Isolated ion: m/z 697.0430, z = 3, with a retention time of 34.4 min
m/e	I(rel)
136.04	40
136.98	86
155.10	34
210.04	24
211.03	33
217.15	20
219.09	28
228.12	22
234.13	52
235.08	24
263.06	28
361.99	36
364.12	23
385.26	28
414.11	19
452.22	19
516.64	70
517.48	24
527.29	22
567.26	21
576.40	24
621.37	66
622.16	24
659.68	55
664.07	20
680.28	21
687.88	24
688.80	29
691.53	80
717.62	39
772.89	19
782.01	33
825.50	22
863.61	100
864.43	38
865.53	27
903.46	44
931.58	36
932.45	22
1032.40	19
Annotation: imm(Y) 136.04; y1-H2O 136.98; y1 155.10; b2-H2O 210.04; b2 228.12; b3 364.12; y3 385.26; b4 527.29; b10-H2O^2 567.26; b10^2 576.40; y16^3 or y11-H2O^2 621.37; y17^3 659.68; b12-NH3^2 or b12-H2O^2 688.80; y13^2 717.62; y14-H2O^2 772.89; y14^2 782.01; y7 825.50; y15^2 863.61; b16^2 903.46; y16^2 931.58
Hits:
1. INK[+8.0142]YESSPSHIELVVTEK[+8.0142] [firm]
Monoisotopic mass: 2088.1074 Da
Share of listed intensity explained: 55%
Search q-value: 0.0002
Order not shown by the fragments: S6-H10, E12-V15

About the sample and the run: Sample origin: Saccharomyces cerevisiae. Experimental condition: material: chromatin fraction. Protein digestion was performed with trypsin. Fragment spectra were generated by HCD and measured on Orbitrap Fusion. The fragment scans are low resolution (about ±0.5 m/z).